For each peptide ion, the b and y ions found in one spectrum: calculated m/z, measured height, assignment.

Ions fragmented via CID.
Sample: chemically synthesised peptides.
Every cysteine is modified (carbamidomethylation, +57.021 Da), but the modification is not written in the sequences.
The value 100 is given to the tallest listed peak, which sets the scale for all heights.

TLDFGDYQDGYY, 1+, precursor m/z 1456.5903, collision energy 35
477.234	1	b4+
534.256	3	b5+
645.251	4	y5+
649.283	4	b6+
808.315	12	y6+
812.346	20	b7+
923.342	3	y7+
940.405	22	b8+
980.363	7	y8+
1055.432	30	b9+
1112.453	14	b10+
1127.432	27	y9+
1242.459	28	y10+
1275.516	100	b11+

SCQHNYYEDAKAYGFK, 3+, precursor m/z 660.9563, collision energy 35
248.070	9	b2+
257.097	1	b4++
293.155	2	y5++
294.181	5	y2+
314.119	1	b5++
351.203	9	y3+
357.203	7	y6++
376.129	5	b3+
392.721	74	y7++
395.650	3	b6++
450.235	18	y8++
477.182	5	b7++
513.187	14	b4+
514.266	31	y4+
541.703	11	b8++
585.303	66	y5+
596.288	18	y10++
599.217	14	b9++
627.230	13	b5+
634.735	11	b10++
677.819	12	y11++
698.783	3	b11++
713.398	26	y6+
734.841	64	y12++
784.435	20	y7+
790.294	24	b6+
803.370	100	y13++
815.833	7	b13++
844.344	11	b14++
867.400	37	y14++
899.462	29	y8+
917.878	24	b15++
953.357	19	b7+
1028.505	23	y9+
1082.400	18	b8+
1191.568	5	y10+
1197.427	36	b9+
1268.464	17	b10+
1354.631	3	y11+
1396.559	1	b11+
1468.674	3	y12+

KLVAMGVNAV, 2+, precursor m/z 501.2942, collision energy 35
189.123	5	y2+
242.186	2	b2+
272.170	1	b5++
303.166	12	y3+
341.255	22	b3+
350.215	1	b7++
402.235	2	y4+
407.236	6	b8++
412.292	16	b4+
442.755	100	b9++
459.256	22	y5+
543.332	39	b5+
590.297	11	y6+
600.354	3	b6+
661.334	22	y7+
699.422	34	b7+
760.402	3	y8+
813.465	15	b8+
873.486	1	y9+
884.502	32	b9+

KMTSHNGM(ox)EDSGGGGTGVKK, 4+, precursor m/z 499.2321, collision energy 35
147.113	2	y1+
181.099	3	b3++
195.765	1	b5+++
197.127	2	y6+++
216.134	3	y7+++
216.152	3	y4++
235.141	3	y8+++
252.787	1	b7+++
260.143	1	b2+
266.676	6	y5++
275.208	6	y2+
283.159	2	y10+++
293.144	3	b5++
295.187	4	y6++
301.799	4	b8+++
321.502	3	y11+++
323.698	14	y7++
352.208	11	y8++
364.516	1	y12+++
374.276	6	y3+
378.677	2	b7++
380.719	14	y9++
412.166	4	b11+++
413.528	3	y13+++
424.235	58	y10++
431.173	24	b12+++
431.298	24	y4+
432.535	9	y14+++
450.180	13	b13+++
452.194	14	b8++
469.187	12	b14+++
470.549	23	y15+++
481.749	85	y11++
516.716	36	b9++
521.877	18	b16+++
532.345	2	y5+
545.246	10	y17+++
573.907	34	b18+++
574.229	34	b10++
585.281	32	b5+
589.367	23	y6+
617.745	20	b11++
619.788	11	y13++
622.609	100	y19+++
646.256	29	b12++
646.388	29	y7+
648.298	20	y14++
674.766	13	b13++
699.324	5	b6+
703.277	13	b14++
703.410	13	y8+
731.788	8	b15++
756.346	1	b7+
760.431	13	y9+
782.312	3	b16++
810.823	1	b17++
860.357	5	b18++
867.889	1	y18++
1032.424	1	b9+
1091.533	1	y12+
1147.451	1	b10+

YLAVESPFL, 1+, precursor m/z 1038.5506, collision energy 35
348.192	9	b3+
376.223	53	y3+
447.260	12	b4+
463.255	64	y4+
576.303	14	b5+
592.298	26	y5+
663.335	100	b6+
691.366	27	y6+
760.388	11	b7+
762.403	31	y7+
875.487	1	y8+
907.456	83	b8+

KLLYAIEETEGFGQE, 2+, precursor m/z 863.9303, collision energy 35
242.186	1	b2+
276.119	2	y2+
333.140	13	y3+
355.270	7	b3+
416.252	1	b7++
480.209	6	y4+
518.334	20	b4+
531.297	1	b9++
537.230	19	y5+
589.371	24	b5+
595.819	1	b10++
624.330	2	b11++
666.273	15	y6+
697.864	10	b12++
702.455	100	b6+
726.374	7	b13++
767.321	37	y7+
790.404	51	b14++
831.497	37	b7+
896.363	18	y8+
960.540	36	b8+
1025.406	64	y9+
1061.588	25	b9+
1138.490	18	y10+
1190.630	46	b10+
1209.527	19	y11+
1247.652	17	b11+
1372.590	15	y12+
1394.720	63	b12+
1451.742	14	b13+
1485.674	4	y13+
1579.800	1	b14+

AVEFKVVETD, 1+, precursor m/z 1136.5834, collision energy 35
447.224	12	b4+
562.272	1	y5+
575.319	15	b5+
674.387	85	b6+
690.367	9	y6+
773.456	76	b7+
837.435	24	y7+
902.498	86	b8+
966.478	7	y8+
1003.546	100	b9+

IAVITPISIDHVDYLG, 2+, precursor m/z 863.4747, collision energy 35
284.197	4	b3+
352.187	3	y3+
397.281	5	b4+
466.230	1	y8++
467.214	5	y4+
498.329	15	b5+
566.282	6	y5+
566.288	6	y10++
595.381	4	b6+
614.814	25	y11++
630.372	3	b12++
665.338	5	y12++
703.341	10	y6+
708.465	10	b7+
721.880	14	y13++
769.417	58	b14++
771.414	25	y14++
795.497	20	b8+
806.933	11	y15++
818.368	37	y7+
825.959	74	b15++
908.582	8	b9+
931.452	14	y8+
1018.484	12	y9+
1023.608	8	b10+
1131.568	4	y10+
1160.667	7	b11+
1228.621	100	y11+
1259.736	4	b12+
1329.668	38	y12+
1374.763	7	b13+
1442.753	10	y13+
1537.826	5	b14+
1541.821	2	y14+

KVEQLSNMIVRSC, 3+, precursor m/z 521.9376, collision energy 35
179.048	12	y1+
179.110	12	b3++
228.171	1	b2+
243.140	1	b4++
261.129	5	y4++
266.081	32	y2+
299.682	2	b5++
317.671	31	y5++
343.198	20	b6++
357.213	9	b3+
383.191	16	y6++
400.219	9	b7++
422.182	40	y3+
440.212	16	y7++
465.739	91	b8++
483.728	15	y8++
485.272	15	b4+
521.250	1	y4+
522.281	1	b9++
540.270	5	y9++
571.816	37	b10++
598.356	21	b5+
604.300	6	y10++
634.334	100	y5+
649.866	50	b11++
668.821	3	y11++
685.388	14	b6+
693.382	26	b12++
718.355	2	y12++
765.375	12	y6+
799.431	34	b7+
879.418	5	y7+
930.471	62	b8+
966.450	1	y8+
1043.555	4	b9+
1079.534	1	y9+

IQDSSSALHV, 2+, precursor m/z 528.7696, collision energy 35
242.150	28	b2+
255.145	6	y2+
307.169	1	y6++
357.177	9	b3+
368.229	3	y3+
439.266	4	y4+
444.209	4	b4+
470.230	13	b9++
472.228	16	y9++
613.330	7	y6+
618.273	1	b6+
689.310	1	b7+
700.362	14	y7+
802.394	2	b8+
815.389	100	y8+
939.453	1	b9+
943.448	3	y9+

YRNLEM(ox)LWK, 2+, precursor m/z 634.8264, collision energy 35
274.153	1	b4++
297.159	1	y4++
320.172	7	b2+
333.192	29	y2+
361.681	1	y5++
412.192	7	b6++
418.223	1	y6++
434.215	4	b3+
446.276	15	y3+
468.734	7	b7++
475.244	1	y7++
547.299	22	b4+
553.295	9	y8++
561.774	26	b8++
593.312	36	y4+
676.341	56	b5+
722.354	6	y5+
823.377	25	b6+
835.438	4	y6+
936.461	100	b7+
949.481	14	y7+
1105.582	3	y8+
1122.540	71	b8+